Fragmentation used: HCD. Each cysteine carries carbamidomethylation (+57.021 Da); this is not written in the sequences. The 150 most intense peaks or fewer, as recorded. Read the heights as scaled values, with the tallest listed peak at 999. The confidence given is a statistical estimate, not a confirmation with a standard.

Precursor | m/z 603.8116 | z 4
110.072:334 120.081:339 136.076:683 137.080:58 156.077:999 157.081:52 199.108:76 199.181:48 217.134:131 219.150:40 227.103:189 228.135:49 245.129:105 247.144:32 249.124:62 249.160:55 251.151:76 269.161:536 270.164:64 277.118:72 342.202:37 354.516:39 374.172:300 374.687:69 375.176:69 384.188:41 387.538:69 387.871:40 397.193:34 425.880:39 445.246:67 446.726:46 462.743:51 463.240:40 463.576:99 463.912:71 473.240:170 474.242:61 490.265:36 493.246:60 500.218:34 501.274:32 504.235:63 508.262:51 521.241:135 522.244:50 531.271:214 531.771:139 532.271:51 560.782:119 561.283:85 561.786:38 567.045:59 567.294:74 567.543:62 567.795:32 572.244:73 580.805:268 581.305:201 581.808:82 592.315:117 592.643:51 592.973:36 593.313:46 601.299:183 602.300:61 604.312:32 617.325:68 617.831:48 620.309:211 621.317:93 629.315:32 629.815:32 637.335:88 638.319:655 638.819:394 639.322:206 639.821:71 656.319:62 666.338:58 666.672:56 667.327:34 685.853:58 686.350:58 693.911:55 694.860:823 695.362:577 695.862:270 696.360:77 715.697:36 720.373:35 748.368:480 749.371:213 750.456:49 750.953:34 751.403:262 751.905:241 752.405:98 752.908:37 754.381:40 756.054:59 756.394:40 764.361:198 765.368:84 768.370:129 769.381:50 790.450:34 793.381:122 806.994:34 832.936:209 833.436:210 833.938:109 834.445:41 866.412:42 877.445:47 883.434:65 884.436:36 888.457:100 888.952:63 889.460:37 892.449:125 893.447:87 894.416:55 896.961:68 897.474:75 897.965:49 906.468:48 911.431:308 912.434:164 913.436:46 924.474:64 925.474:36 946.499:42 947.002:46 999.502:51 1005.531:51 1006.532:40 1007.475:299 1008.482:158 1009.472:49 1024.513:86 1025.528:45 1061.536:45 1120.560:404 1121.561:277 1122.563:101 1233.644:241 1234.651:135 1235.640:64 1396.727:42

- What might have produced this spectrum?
  FPEFVQYLLDVHRPVGMDIH (confidence 98%)

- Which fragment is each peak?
  110.072: Imm-H; 120.081: Imm-F; 136.076: Imm-Y; 137.080: Imm-Y iso1; 156.077: y1+; 157.081: y1+ iso1; 199.108: int(PE-CO); 217.134: a2+; 219.150: int(FV-CO); 227.103: int(PE); 228.135: int(VQ); 245.129: b2+; 247.144: int(FV); 249.124: int(EF-CO); 251.151: y2-H2O+; 269.161: y2+; 270.164: y2+ iso1; 277.118: int(EF); 342.202: int(LLD); 354.516: y9+++; 374.172: b3+; 375.176: b3+ iso1; 384.188: y3+; 387.538: y10+++; 387.871: y10+++ iso1; 425.880: y11+++; 462.743: y8++; 463.240: y8++ iso1; 463.576: y12+++; 463.912: y12+++ iso1; 473.240: int(PEFV); 474.242: int(PEFV) iso1; 493.246: a4+; 500.218: int(PVGMD); 501.274: y13+++; 508.262: int(DVHR); 521.241: b4+; 522.244: b4+ iso1; 531.271: y9++; 531.771: y9++ iso1; 532.271: y9++ iso2; 567.045: y19++++; 567.294: y19++++ iso1; 567.543: y19++++ iso2; 567.795: y19++++ iso3; 580.805: y10++; 581.305: y10++ iso1; 581.808: y10++ iso2; 592.315: a5+; 593.313: a5+ iso1; 601.299: int(PEFVQ); 602.300: int(PEFVQ) iso1; 620.309: b5+; 621.317: b5+ iso1; 629.315: y11-H2O++; 629.815: y11-H2O++ iso1; 638.319: y11++; 638.819: y11++ iso1; 639.322: y11++ iso2; 639.821: y11++ iso3; 685.853: y12-H2O++; 686.350: y12-NH3++; 694.860: y12++; 695.362: y12++ iso1; 695.862: y12++ iso2; 696.360: y12++ iso3; 720.373: a6+; 748.368: b6+; 749.371: b6+ iso1; 751.403: y13++; 751.905: y13++ iso1; 752.405: y13++ iso2; 752.908: y13++ iso3; 764.361: int(PEFVQY); 765.368: int(PEFVQY) iso1; 768.370: y7+; 832.936: y14++; 833.436: y14++ iso1; 833.938: y14++ iso2; 834.445: y14++ iso3; 883.434: a7+; 884.436: a7+ iso1; 888.457: y15-NH3++; 888.952: y15-NH3++ iso1; 889.460: y15-NH3++ iso2; 896.961: y15++; 906.468: y8-H2O+; 911.431: b7+; 912.434: b7+ iso1; 913.436: b7+ iso2; 924.474: y8+; 925.474: y8+ iso1; 946.499: y16++; 947.002: y16++ iso1; 1024.513: b8+; 1061.536: y9+